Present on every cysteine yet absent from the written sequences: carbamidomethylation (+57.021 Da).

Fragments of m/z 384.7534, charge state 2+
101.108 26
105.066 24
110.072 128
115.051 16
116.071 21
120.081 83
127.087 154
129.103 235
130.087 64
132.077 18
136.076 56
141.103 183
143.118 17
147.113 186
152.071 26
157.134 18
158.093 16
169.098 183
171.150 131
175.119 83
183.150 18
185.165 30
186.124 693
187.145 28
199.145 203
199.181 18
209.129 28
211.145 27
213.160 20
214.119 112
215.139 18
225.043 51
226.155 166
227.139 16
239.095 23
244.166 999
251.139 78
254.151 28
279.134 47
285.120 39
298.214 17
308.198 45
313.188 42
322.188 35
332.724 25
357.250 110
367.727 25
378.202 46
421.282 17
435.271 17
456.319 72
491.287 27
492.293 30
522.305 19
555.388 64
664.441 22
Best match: NVVVIPK
Confidence: very strong, 99%
Chemical formula: C36H65N9O9
Calculated monoisotopic mass: 767.4905 Da
Error: +2.2 ppm
Share of listed intensity explained: 66%
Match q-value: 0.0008
Peak labels:
101.108 26 imm(K)
105.066 24 ?
110.072 128 ?
115.051 16 ?
116.071 21 ?
120.081 83 ?
127.087 154 ?
129.103 235 y1-H2O
130.087 64 y1-NH3
132.077 18 ?
136.076 56 ?
141.103 183 ?
143.118 17 ?
147.113 186 y1
152.071 26 ?
157.134 18 ?
158.093 16 ?
169.098 183 ?
171.150 131 internal VV-CO
175.119 83 ?
183.150 18 internal IP-CO
185.165 30 internal VI-CO
186.124 693 a2
187.145 28 ?
199.145 203 internal VV
199.181 18 ?
209.129 28 ?
211.145 27 internal IP
213.160 20 internal VI
214.119 112 b2
215.139 18 ?
225.043 51 ?
226.155 166 y2-H2O
227.139 16 y2-NH3
239.095 23 ?
244.166 999 y2
251.139 78 ?
254.151 28 ?
279.134 47 ?
285.120 39 ?
298.214 17 internal VVV
308.198 45 ?
313.188 42 b3
322.188 35 ?
332.724 25 ?
357.250 110 y3
367.727 25 ?
378.202 46 ?
421.282 17 ?
435.271 17 ?
456.319 72 y4
491.287 27 ?
492.293 30 ?
522.305 19 ?
555.388 64 y5
664.441 22 ?

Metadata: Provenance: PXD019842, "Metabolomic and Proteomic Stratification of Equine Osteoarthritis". Sample: Equus caballus. Sample details: material: synovial fluid; extract: native (no depletion). The proteins had been digested by trypsin. Mass spectrometer used: Q Exactive.